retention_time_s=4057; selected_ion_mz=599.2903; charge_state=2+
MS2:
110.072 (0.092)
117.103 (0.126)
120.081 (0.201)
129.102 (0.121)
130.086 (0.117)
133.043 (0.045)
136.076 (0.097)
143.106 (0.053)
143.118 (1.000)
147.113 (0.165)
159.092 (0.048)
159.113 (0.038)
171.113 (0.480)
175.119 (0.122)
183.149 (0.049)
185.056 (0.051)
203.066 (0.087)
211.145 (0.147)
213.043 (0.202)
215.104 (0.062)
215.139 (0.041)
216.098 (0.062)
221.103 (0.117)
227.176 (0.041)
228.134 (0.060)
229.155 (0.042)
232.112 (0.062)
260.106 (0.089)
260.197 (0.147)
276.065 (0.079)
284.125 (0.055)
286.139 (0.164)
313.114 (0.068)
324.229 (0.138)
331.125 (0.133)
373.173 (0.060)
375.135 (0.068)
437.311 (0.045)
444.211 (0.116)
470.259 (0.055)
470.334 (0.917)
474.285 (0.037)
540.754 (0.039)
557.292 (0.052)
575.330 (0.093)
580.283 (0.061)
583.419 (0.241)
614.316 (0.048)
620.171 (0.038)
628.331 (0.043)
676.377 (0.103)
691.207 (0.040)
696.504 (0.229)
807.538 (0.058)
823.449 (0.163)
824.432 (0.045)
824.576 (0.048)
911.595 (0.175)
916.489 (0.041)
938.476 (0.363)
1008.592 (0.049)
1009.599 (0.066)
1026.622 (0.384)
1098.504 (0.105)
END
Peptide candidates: {"VC[+57.0215]N[+0.9840]FTTWIR": "confident"}
Precursor mass error: +1.0 ppm
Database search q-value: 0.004
Protein: trypsin (prss1, Q561Z7)
Location: 233-241
Observed mass: 1196.566 Da
Stretches of unproven order: W7-I8
Peak annotations: F immonium (120.081) | C(cam) immonium (133.043) | W immonium (159.092) | y1 (175.119) | a2 (232.112) | b2 (260.106) | b3 (375.135) | y3 (474.285) | y8-H2O^2 (540.754) | y4 (575.330) | y5 (676.377) | y6 (823.449) | y7 (938.476) | y8 (1098.504)

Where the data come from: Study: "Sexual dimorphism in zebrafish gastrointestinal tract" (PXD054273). Sample source (organism): Danio rerio. Sample details: material: gastrointestinal tract. Enzyme used for proteolysis: trypsin. Instrument and fragmentation method: Q Exactive HF, HCD.